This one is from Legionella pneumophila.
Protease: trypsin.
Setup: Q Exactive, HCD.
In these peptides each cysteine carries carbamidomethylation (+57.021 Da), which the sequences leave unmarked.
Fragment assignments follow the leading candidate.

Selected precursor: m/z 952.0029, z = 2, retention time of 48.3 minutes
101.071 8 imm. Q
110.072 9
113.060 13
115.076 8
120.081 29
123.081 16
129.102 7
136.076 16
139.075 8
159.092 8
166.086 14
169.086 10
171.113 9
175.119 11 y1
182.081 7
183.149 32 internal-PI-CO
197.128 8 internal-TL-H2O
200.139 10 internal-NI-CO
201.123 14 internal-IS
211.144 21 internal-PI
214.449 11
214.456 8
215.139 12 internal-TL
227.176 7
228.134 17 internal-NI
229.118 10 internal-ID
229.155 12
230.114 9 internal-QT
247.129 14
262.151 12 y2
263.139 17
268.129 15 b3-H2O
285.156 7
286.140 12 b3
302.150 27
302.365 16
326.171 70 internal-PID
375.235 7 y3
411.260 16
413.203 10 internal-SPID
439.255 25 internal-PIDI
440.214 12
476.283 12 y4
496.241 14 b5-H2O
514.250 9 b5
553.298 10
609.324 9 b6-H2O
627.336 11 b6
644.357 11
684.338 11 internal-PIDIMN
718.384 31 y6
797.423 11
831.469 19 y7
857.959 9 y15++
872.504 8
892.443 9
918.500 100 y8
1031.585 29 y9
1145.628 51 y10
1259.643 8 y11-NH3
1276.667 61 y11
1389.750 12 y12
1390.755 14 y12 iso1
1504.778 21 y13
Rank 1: TSPIDIMNISINQTLSR
Certainty: 0.99
PTMs: none | Formula: C80H139N23O28S | Calculated monoisotopic mass: 1901.9881 Da | Precursor mass error: +1.7 ppm | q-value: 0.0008 | Source protein: Protein-export membrane protein SecF (secF, A0A2S6EXV4) | Protein positions: 218-234 | Neutral mass: 1901.991 Da